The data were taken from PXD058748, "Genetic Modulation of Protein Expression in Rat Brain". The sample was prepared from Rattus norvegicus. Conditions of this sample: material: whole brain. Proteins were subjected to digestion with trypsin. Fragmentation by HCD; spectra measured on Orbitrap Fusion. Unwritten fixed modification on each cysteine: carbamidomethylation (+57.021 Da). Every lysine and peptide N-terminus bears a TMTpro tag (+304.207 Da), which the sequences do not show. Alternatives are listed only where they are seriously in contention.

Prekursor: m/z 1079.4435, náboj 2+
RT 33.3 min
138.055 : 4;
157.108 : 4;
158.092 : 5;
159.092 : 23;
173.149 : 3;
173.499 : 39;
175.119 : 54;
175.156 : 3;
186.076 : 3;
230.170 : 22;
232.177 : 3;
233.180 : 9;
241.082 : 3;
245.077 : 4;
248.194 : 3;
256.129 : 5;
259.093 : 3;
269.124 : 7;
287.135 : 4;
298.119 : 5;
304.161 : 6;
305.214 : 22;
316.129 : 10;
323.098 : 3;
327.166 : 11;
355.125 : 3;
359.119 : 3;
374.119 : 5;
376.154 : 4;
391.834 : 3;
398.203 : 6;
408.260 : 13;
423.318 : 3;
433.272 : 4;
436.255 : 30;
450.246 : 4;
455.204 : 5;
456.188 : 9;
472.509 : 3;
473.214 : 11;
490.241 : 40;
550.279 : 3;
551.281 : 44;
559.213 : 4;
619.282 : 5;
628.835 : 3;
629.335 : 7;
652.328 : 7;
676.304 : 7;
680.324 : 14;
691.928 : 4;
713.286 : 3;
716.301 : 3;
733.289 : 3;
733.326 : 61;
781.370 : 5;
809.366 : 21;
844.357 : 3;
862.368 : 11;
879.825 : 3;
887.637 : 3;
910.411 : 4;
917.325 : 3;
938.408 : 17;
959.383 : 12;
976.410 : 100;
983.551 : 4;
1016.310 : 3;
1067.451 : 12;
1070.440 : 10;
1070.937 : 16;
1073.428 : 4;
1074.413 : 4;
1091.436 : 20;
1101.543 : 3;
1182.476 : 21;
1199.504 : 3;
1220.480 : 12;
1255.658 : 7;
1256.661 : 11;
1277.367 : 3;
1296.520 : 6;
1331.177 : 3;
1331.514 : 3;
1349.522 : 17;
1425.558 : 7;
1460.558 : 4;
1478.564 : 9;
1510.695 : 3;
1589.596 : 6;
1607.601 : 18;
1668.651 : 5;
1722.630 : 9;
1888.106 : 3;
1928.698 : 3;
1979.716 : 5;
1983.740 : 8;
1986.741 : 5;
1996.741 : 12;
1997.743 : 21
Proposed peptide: MDEEEEDNEGGEWER, confident
Precursor mass error: -1.9 ppm
Matched intensity: 72%
Bonds covered: 14 of 14
Measured neutral mass: 2156.872 Da
Order taken from the database: none
Fragment ions: y1-H2O = 157.108; y1-NH3 = 158.092; imm W = 159.092; y1 = 175.119; int(EE-H2O) = 241.082; int(DE) = 245.077; int(EE) = 259.093; y2-NH3 = 287.135; int(EW-H2O) = 298.119; y2 = 304.161; intact tag = 305.214; int(EW) = 316.129; int(EDN) = 359.119; int(DEE) = 374.119; a1 = 408.260; b1 = 436.255; y3-NH3 = 473.214; y3 = 490.241; b2 = 551.281; y4 = 619.282; a3 = 652.328; y5 = 676.304; b3 = 680.324; y6-NH3 = 716.301; y6 = 733.326; a4 = 781.370; b4 = 809.366; y7-H2O = 844.357; y7 = 862.368; a5 = 910.411; b5 = 938.408; y8-NH3 = 959.383; y8 = 976.410; b6 = 1067.451; p-H2O(2+) = 1070.440; p-NH3(2+) = 1070.937; y9-H2O = 1073.428; y9-NH3 = 1074.413; y9 = 1091.436; b7 = 1182.476; y10 = 1220.480; b8 = 1296.520; y11-H2O = 1331.514; y11 = 1349.522; b9 = 1425.558; y12-H2O = 1460.558; y12 = 1478.564; y13-H2O = 1589.596; y13 = 1607.601; b12 = 1668.651; y14 = 1722.630